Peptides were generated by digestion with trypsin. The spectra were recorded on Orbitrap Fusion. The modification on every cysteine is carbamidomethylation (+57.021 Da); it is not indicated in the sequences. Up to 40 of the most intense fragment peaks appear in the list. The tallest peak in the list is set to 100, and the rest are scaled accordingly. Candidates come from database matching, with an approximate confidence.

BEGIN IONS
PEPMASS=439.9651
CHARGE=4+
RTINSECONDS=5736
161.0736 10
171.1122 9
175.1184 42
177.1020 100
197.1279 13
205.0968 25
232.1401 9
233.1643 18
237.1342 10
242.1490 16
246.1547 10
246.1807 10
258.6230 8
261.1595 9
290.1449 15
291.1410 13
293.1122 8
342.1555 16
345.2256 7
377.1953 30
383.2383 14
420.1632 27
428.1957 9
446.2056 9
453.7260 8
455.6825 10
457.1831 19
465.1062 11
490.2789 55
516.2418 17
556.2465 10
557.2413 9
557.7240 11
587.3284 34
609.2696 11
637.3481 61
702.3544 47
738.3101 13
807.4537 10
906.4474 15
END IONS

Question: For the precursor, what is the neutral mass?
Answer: Neutral mass = 4 × (m/z − 1.00728) = 1755.831 Da.

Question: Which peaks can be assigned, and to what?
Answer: 246.1807 [y2]; 383.2383 [y3]; 587.3284 [y5]; 702.3544 [y6]; 906.4474 [y8]; 453.7260 [y8^2]; 446.2056 [b4]; 609.2696 [b5]; 738.3101 [b6]; 428.1957 [b4-18]; 161.0736 [a2]; 342.1555 [internal-GFH]; 457.1831 [internal-DGFH]

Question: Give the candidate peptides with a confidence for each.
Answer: GMKEYELGFDGFHVK (secure, 99%)

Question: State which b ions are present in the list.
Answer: b4, b5 and b6.

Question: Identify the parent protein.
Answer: Isobutyryl-CoA dehydrogenase (SPO0693, Q5LVK7, Ruegeria pomeroyi), residues 390 to 404.